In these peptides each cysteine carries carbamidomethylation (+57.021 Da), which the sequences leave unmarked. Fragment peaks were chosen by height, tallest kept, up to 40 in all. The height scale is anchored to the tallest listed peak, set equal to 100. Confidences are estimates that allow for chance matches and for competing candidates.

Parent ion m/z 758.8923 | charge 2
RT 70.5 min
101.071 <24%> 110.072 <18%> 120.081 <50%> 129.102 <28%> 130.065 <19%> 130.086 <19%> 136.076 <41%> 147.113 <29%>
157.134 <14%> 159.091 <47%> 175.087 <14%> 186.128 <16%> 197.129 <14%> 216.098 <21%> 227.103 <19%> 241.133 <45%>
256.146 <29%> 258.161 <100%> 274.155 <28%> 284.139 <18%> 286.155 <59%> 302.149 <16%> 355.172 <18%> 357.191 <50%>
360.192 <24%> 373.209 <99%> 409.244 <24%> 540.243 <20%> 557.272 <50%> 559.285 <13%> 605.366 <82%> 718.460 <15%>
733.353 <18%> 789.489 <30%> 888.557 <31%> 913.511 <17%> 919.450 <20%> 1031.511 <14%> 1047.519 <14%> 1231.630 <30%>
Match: WVAIQSVSAW[+15.9949]PEK
ID confidence: 30%
Close rivals: something unlisted (prob. 70%)
Matched peaks:
- 101.071: imm. Q
- 129.102: y1-H2O
- 130.086: y1-NH3
- 147.113: y1
- 159.091: imm. W
- 216.098: int QS
- 227.103: int PE
- 258.161: a2
- 286.155: b2
- 357.191: b3
- 373.209: y3
- 557.272: y4-H2O
- 733.353: y6
- 919.450: y8
- 1047.519: y9
- 1231.630: y11

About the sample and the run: The sample derives from Homo sapiens. Sample details: strain: VCaP; material: prostate cancer cell line. The protease used was trypsin. Peptides were fragmented with HCD and the spectra were recorded on Q Exactive Plus.